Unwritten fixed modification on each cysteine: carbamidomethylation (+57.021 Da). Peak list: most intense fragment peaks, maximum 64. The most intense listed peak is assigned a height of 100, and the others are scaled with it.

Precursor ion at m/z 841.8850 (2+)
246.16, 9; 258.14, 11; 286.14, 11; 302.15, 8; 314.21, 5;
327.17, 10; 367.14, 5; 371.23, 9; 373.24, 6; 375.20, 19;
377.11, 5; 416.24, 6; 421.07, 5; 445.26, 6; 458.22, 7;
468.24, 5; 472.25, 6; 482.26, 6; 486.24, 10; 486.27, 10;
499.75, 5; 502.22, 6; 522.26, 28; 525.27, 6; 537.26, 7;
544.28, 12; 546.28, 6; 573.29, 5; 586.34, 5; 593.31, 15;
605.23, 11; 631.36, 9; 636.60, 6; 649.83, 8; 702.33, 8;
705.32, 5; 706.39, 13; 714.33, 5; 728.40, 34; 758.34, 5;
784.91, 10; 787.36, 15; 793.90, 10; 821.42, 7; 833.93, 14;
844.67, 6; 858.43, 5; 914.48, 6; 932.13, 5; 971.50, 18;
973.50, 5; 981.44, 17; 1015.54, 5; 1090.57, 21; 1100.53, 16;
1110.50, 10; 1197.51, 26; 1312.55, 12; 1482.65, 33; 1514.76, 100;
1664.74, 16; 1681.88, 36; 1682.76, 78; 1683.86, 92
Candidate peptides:
  SIGLDSECDLAFEAR, 99%
Chemical formula: C70H111N19O27S | Precursor error: -3.7 ppm | Intensity explained: 35% | Backbone bonds with an ion: 12 of 14 | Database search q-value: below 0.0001 | Protein: Phospholipase D (CCNA_00556, A0A0H3C739) | Protein positions: 378-392 | Neutral mass: 1681.755 Da
Ion assignments:
y2 246.16
y3 375.20
y4 522.26
y5 593.31
y6 706.39
y7 821.42
y8 981.44
y9 1110.50
y10 1197.51
y11 1312.55
y13 1482.65
b3 258.14
b4 371.23
b6 573.29
b7 702.33
b5-H2O 468.24
prec 1682.76
internal-GLD 286.14
internal-SEC 377.11

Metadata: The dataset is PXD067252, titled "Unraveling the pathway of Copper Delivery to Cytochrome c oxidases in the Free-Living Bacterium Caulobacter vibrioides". Taxon: Caulobacter vibrioides NA1000. Sample details: strain: NA1000; material: whole cells. The peptides result from digestion with trypsin. The instrument was timsTOF Pro.